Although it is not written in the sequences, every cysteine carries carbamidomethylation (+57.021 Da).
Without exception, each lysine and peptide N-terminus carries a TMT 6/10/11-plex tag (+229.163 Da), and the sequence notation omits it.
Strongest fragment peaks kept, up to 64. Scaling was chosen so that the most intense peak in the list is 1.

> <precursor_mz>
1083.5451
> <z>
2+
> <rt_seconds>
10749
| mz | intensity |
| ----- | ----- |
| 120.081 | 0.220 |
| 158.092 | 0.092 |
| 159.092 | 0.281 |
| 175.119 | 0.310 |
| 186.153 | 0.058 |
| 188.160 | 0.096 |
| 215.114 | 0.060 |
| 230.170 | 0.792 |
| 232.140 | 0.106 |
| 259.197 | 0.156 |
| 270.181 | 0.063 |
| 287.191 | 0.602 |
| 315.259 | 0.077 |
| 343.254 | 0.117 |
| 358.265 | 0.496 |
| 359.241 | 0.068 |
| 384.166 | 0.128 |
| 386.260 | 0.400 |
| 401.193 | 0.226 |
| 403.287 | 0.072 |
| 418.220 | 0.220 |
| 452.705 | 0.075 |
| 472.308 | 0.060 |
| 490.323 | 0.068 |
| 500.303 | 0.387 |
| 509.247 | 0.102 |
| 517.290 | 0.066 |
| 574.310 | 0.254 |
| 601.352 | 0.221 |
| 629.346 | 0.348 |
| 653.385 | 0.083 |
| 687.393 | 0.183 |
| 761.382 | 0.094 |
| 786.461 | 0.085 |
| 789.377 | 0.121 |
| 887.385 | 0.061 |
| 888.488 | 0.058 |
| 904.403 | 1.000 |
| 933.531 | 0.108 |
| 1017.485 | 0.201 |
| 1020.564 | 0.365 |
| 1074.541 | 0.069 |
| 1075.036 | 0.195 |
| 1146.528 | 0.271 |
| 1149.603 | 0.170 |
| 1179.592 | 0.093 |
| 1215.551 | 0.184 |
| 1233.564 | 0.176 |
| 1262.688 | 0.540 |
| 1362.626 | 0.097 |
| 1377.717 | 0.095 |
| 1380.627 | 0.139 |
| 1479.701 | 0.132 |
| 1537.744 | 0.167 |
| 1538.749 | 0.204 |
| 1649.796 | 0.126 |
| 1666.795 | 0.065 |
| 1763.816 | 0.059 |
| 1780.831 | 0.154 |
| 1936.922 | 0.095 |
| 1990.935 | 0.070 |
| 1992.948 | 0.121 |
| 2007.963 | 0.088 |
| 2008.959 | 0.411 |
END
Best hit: GVNECDIESFVLGVWGR
Certainty: high, 99%
PTMs: only the fixed ones
Formula: C93[13C]4H149N24[15N]O29S
Error: -1.0 ppm
Share of listed intensity explained: 85%
From protein: Tubulointerstitial nephritis antigen-like (TINAGL1, Q9GZM7)
Protein positions: 442-458
Neutral mass: 2165.076 Da
Fragment matches:
m/z 120.08: imm(F)
m/z 158.09: y1-NH3
m/z 159.09: imm(W)
m/z 175.12: y1
m/z 215.11: y2-NH3
m/z 230.17: cleaved tag
m/z 232.14: y2
m/z 259.20: a1
m/z 270.18: int VLG
m/z 287.19: b1
m/z 358.27: a2
m/z 386.26: b2
m/z 401.19: y3-NH3
m/z 418.22: y3
m/z 472.31: a3
m/z 500.30: b3
m/z 517.29: y4
m/z 574.31: y5
m/z 601.35: a4
m/z 629.35: b4
m/z 687.39: y6
m/z 761.38: a5
m/z 786.46: y7
m/z 789.38: b5
m/z 887.39: b6-NH3
m/z 904.40: b6
m/z 933.53: y8
m/z 1017.49: b7
m/z 1020.56: y9
m/z 1074.54: parent-H2O++
m/z 1075.04: parent-NH3++
m/z 1146.53: b8
m/z 1149.60: y10
m/z 1215.55: b9-H2O
m/z 1233.56: b9
m/z 1262.69: y11
m/z 1362.63: b10-H2O
m/z 1377.72: y12
m/z 1380.63: b10
m/z 1479.70: b11
m/z 1537.74: y13
m/z 1538.75: y13 iso1
m/z 1649.80: b13
m/z 1666.80: y14
m/z 1763.82: y15-NH3
m/z 1780.83: y15

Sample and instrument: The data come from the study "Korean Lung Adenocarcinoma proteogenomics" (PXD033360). The analysed material came from Homo sapiens. Sample conditions: material: lung tissue; clinical group: never-smoker lung adenocarcinoma without EGFR or ALK alteration; extract: tryptic peptides, high-pH reversed-phase fraction, global proteome; fraction: 3. Proteins were subjected to digestion with trypsin. Instrument: Q Exactive; fragmentation: HCD.